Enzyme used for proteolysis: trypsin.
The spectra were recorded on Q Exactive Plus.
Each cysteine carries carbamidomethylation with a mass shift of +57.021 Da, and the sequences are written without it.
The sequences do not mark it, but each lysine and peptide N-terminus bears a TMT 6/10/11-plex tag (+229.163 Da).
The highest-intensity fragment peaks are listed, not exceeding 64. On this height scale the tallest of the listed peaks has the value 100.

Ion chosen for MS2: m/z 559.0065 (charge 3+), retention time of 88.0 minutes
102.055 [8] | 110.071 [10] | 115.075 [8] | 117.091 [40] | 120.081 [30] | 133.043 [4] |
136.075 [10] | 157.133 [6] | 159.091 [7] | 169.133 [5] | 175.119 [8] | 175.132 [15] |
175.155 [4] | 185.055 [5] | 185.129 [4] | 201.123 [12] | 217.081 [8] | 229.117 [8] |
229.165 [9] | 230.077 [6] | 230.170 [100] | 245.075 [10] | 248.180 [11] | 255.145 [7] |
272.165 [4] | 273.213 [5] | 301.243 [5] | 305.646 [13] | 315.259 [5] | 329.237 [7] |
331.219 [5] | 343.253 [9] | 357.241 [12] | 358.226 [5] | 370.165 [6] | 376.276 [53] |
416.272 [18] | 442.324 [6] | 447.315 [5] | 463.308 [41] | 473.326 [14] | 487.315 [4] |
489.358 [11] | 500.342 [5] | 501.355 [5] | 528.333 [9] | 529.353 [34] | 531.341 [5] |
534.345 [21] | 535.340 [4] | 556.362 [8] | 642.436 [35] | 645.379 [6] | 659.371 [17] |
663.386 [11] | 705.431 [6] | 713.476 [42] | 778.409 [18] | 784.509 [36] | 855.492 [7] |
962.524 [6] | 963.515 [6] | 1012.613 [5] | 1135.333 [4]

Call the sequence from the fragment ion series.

Charge 3+ and m/z 559.0065 put the neutral mass of the precursor at 1673.998 Da.

The y series goes from the C-terminus, and its starting value is water plus a proton (19.018):
y1 376.276: +357.258 = K(+229.16)
y2 463.308: +87.032 = S
y3 534.345: +71.037 = A
y4 663.386: +129.041 = E
y5 778.409: +115.023 = D
y7 962.524: +184.115 = a mass that would fit A + L/I
The last y ion falls 712.48 short of MH+, which corresponds to an unassigned stretch

From the N-terminus, the b series, with one proton (1.007) as its origin:
b1 329.237: +328.230 = V with the terminal +229.16
b2 416.272: +87.035 = S
b3 529.353: +113.081 = L/I
b4 642.436: +113.083 = L/I
b5 713.476: +71.040 = A
b6 784.509: +71.033 = A
b8 1012.613: +228.104 = a mass that would fit D + L/I, or E + V, or M + P, or N + N

b 784.509 plus y 778.409 differs from the neutral mass plus two protons by 113.09 = L/I

Matched peptide: VSILAAIDEASK. Calculated mass: 1673.997 Da. Telling L from I takes more than these masses.

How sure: very strong
Identified fragments: 102.055 imm E; 157.133 internal-LA-CO; 185.129 internal-LA; 201.123 internal-SI; 217.081 internal-DE-CO; 229.117 internal-ID; 230.170 cleaved tag; 245.075 internal-DE; 301.243 a1; 329.237 b1; 376.276 y1; 416.272 b2; 463.308 y2; 501.355 a3; 529.353 b3; 534.345 y3; 642.436 b4; 645.379 y4-H2O; 663.386 y4; 713.476 b5; 778.409 y5; 784.509 b6; 962.524 y7; 1012.613 b8